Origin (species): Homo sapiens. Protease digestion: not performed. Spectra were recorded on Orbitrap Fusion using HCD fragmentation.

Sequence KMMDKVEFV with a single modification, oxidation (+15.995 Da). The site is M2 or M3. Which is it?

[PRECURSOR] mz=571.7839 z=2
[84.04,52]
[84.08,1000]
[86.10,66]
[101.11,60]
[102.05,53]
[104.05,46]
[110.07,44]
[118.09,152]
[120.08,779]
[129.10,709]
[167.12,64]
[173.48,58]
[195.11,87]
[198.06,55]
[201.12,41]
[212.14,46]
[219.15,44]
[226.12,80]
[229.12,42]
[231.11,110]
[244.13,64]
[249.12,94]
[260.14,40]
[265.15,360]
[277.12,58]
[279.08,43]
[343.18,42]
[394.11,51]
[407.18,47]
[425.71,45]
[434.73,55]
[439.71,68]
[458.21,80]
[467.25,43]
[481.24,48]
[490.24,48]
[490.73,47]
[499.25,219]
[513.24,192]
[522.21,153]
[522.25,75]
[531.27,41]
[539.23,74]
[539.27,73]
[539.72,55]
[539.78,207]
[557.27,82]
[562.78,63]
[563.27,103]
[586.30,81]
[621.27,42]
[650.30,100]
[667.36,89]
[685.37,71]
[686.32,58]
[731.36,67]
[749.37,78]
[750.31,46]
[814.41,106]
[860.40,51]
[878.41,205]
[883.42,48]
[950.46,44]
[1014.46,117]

M3 is the modified position, so the peptide reads KMM[Oxidation]DKVEFV. b2 at 260.14 and y7 at 883.42 will fit M3 but will not fit M2.

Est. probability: 0.98
Peaks accounted for:
ion	m/z
imm(E-18)	84.04
imm(K-17)	84.08
a1	101.11
imm(E)	102.05
imm(M)	104.05
y1	118.09
imm(F)	120.08
b2	260.14
y2	265.15
b3-64	343.18
MM[Oxidation]D internal	394.11
b3	407.18
b7^2+	439.71
b4-64	458.21
b8^2+	513.24
b4	522.21
precursor-64^2+	539.78
precursor-18^2+	562.78
precursor-17^2+	563.27
b5-64	586.30
b5	650.30
b6-64	685.37
b6-18	731.36
b6	749.37
b7-64	814.41
b7-18	860.40
b7	878.41
y7	883.42
y8-64	950.46
y8	1014.46